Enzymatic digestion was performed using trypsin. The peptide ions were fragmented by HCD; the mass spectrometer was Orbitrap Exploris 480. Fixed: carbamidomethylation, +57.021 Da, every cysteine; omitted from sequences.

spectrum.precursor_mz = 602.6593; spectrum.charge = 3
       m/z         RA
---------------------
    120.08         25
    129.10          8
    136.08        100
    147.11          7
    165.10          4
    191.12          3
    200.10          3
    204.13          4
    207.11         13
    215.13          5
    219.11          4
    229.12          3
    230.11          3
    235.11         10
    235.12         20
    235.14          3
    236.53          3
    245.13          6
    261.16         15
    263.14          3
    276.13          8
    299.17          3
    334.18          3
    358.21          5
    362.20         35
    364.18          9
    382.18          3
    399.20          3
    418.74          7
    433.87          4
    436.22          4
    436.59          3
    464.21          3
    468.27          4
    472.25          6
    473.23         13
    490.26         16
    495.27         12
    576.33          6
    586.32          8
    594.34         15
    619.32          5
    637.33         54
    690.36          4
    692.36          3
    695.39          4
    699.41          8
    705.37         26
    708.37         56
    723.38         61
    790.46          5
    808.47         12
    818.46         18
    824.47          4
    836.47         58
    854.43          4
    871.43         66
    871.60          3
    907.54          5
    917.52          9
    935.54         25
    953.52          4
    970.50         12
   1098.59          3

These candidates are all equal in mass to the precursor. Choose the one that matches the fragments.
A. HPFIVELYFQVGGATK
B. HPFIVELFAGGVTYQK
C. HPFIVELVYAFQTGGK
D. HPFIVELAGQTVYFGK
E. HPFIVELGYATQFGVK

C, i.e. HPFIVELVYAFQTGGK. Counting the matched b and y ions gives 8 for A, 8 for B, 18 for C, 9 for D and 8 for E.

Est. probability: 0.99
Fragment ions:
Y immonium 136.08
y8 871.43
b6 723.38
b7 836.47
y7 708.37
y6 637.33
y4 362.20
b6-H2O 705.37
F immonium 120.08
b8 935.54
b2 235.12
b7-H2O 818.46
y5 490.26
y3 261.16
b5 594.34
y5-NH3 473.23
YA-CO internal 207.11
y9 970.50
a7 808.47
b4 495.27
YA internal 235.11
b8-H2O 917.52
b3-H2O 364.18
y1-H2O 129.10
FQ internal 276.13
PFIVE internal 586.32
PFIVEL internal 699.41
b7(2+) 418.74
y1 147.11
b5-H2O 576.33
y5-H2O 472.25
PF internal 245.13
PFI internal 358.21
y6-H2O 619.32
a8 907.54
y2 204.13
y8(2+) 436.22
AF internal 219.11
a6 695.39
y7-H2O 690.36
b8(2+) 468.27
VY-CO internal 235.14
AF-CO internal 191.12
YAF internal 382.18
QT internal 230.11
VE internal 229.12
VYA internal 334.18
VY internal 263.14